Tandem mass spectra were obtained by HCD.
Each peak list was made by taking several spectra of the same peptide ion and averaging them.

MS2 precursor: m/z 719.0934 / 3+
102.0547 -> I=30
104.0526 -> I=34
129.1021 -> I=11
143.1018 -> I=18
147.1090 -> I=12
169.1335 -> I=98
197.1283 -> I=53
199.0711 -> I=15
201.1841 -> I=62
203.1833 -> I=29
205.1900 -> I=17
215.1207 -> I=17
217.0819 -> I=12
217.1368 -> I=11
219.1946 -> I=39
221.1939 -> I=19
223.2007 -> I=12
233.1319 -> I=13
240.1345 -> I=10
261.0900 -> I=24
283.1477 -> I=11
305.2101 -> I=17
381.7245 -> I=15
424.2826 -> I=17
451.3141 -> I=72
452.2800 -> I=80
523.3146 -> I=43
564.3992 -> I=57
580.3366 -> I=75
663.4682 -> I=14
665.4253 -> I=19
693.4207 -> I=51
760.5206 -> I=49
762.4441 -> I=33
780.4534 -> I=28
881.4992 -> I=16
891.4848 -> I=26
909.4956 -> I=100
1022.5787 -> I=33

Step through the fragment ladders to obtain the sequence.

For precursor m/z 719.0934 and charge 3+: neutral mass 2154.258 Da.

y-ion series, C-terminus onward, starting at 19.018 (water plus a proton):
y1 451.3141: +432.2963 = K(+304.21)
y2 564.3992: +113.0851 = L/I
y3 663.4682: +99.0690 = V
y4 760.5206: +97.0524 = P
Whole peptide (MH+) minus the last y ion: 1394.75 = a gap (residues unknown)

b series, reading in from the N-terminus, initial value a proton (1.007):
b1 452.2800: +451.2727 = F with the terminal +304.21
b2 523.3146: +71.0346 = A
b3 580.3366: +57.0220 = G
b4 693.4207: +113.0841 = L/I
b5 780.4534: +87.0327 = S
b6 909.4956: +129.0422 = E
b7 1022.5787: +113.0831 = L/I

From b 1022.5787, y 760.5206 and the neutral mass: 373.17 = a gap (residues unknown)

Reading, N- to C-terminus: (+304.21)-FAGLSEL<373.17>PVLK(+304.21) (unresolved stretches are given as masses). Each L may be isoleucine.

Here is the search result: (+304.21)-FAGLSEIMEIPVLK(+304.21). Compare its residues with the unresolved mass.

373.17 Da is MEI, whose residues add up to 373.167.
The whole peptide comes to 2154.258 Da, against 2154.258 measured.

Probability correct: 0.99
Peak annotations: 102.0547 Imm-E | 104.0526 Imm-M | 169.1335 internal PV-CO | 197.1283 internal PV | 199.0711 internal SE-H2O | 217.0819 internal SE | 261.0900 internal ME | 305.2101 tag ion | 424.2826 a1 | 451.3141 y1 | 452.2800 b1 | 523.3146 b2 | 564.3992 y2 | 580.3366 b3 | 663.4682 y3 | 665.4253 a4 | 693.4207 b4 | 760.5206 y4 | 762.4441 b5-H2O | 780.4534 b5 | 881.4992 a6 | 891.4848 b6-H2O | 909.4956 b6 | 1022.5787 b7